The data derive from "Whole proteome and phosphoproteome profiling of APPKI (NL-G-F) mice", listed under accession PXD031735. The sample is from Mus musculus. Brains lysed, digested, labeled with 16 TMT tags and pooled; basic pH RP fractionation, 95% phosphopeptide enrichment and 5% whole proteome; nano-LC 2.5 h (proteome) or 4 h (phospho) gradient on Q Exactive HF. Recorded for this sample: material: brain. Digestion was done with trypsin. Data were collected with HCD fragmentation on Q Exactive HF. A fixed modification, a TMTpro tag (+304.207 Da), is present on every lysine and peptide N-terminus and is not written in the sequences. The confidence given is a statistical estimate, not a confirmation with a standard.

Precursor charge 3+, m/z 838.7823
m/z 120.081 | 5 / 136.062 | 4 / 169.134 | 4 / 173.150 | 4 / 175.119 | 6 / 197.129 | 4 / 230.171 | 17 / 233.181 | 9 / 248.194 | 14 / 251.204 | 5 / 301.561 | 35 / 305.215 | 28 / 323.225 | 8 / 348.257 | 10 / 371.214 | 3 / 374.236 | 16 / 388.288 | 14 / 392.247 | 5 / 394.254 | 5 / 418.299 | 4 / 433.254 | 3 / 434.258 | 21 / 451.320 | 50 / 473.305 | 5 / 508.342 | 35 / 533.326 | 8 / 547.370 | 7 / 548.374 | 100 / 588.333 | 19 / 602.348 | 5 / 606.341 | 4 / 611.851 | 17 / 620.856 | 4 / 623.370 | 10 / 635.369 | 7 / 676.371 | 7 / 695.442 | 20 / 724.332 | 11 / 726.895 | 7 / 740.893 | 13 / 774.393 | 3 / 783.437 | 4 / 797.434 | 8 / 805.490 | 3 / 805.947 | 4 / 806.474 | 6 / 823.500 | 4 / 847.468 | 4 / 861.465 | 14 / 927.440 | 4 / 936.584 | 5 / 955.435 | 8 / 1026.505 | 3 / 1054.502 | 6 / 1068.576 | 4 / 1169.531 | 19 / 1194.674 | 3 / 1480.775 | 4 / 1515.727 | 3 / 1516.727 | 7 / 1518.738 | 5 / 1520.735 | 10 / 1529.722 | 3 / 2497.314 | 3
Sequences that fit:
- S(ph)VDKSDEELQFPK (likely)
- SVDKS(ph)DEELQFPK (long shot)
The site of the modification is ambiguous.
Protein: Protein spire homolog 1 (Spire1, Q52KF3)
Fragment matches (first sequence):
| m/z | ion |
|---|---|
| 120.081 | Imm-F |
| 305.215 | intact tag |
| 451.320 | y1 |
| 473.305 | b2-H3PO4 |
| 548.374 | y2 |
| 588.333 | b3-H3PO4 |
| 611.851 | b6-H3PO4(2+) |
| 635.369 | DKS internal |
| 676.371 | b7-H3PO4(2+) |
| 695.442 | y3 |
| 740.893 | b8-H3PO4(2+) |
| 797.434 | b9-H3PO4(2+) |
| 805.490 | y4-H2O |
| 806.474 | y4-NH3 |
| 823.500 | y4 |
| 861.465 | b10-H3PO4(2+) |
| 936.584 | y5 |
| 1194.674 | y7 |
| 1480.775 | b8-H3PO4 |